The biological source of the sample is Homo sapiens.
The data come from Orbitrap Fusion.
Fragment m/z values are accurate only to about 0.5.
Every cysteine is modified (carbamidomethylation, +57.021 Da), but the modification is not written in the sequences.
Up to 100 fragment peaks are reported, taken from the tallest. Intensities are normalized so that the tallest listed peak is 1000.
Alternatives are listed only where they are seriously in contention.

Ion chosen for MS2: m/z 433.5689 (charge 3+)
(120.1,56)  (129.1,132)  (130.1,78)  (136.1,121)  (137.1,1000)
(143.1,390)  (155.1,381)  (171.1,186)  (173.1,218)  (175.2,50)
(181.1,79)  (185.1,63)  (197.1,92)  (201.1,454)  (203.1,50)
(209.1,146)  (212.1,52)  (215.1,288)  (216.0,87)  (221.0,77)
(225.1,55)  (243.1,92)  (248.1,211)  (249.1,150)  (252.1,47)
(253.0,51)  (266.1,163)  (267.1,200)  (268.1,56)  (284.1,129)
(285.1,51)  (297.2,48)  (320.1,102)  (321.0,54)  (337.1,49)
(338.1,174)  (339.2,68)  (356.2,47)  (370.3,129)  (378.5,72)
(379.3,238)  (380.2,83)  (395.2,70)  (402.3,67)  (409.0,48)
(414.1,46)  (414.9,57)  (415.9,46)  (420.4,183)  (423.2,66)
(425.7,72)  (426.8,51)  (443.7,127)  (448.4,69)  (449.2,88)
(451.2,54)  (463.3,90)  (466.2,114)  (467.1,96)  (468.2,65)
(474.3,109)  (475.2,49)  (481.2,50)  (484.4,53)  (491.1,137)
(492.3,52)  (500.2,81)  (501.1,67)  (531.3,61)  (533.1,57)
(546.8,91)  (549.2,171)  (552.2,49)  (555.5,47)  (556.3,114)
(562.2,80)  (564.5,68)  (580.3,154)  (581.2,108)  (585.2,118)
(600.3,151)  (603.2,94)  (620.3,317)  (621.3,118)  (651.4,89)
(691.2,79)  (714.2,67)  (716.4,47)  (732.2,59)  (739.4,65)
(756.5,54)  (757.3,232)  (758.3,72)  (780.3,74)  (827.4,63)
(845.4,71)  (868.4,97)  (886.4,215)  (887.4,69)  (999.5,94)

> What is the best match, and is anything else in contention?
VAEIEHAEK(+8.01)EK(+8.01) [very high, 99%]

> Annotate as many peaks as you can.
y1-H2O at 137.1; a2 at 143.1; y1 at 155.1; b2 at 171.1; y2-H2O at 266.1; y2-NH3 at 267.1; y2 at 284.1; y6-H2O++ at 370.3; y6++ at 379.3; b4-H2O at 395.2; y3-H2O at 402.3; y3 at 420.4; y7++ at 443.7; y8++ at 500.2; y4-H2O at 531.3; y4 at 549.2; y10++ at 600.3; y5-NH3 at 603.2; y5 at 620.3; y5 13C at 621.3; y6 at 757.3; y6 13C at 758.3; y7 at 886.4; y7 13C at 887.4; y8 at 999.5

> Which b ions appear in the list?
b2.

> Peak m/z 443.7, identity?
Peak m/z 443.7 -> y7++: the last 7 residues (EHAEKEK), charge 2+.

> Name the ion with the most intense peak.
Ion: y1-H2O. m/z: 137.1. Corresponds to the last residue (K), charge 1+ after loss of water.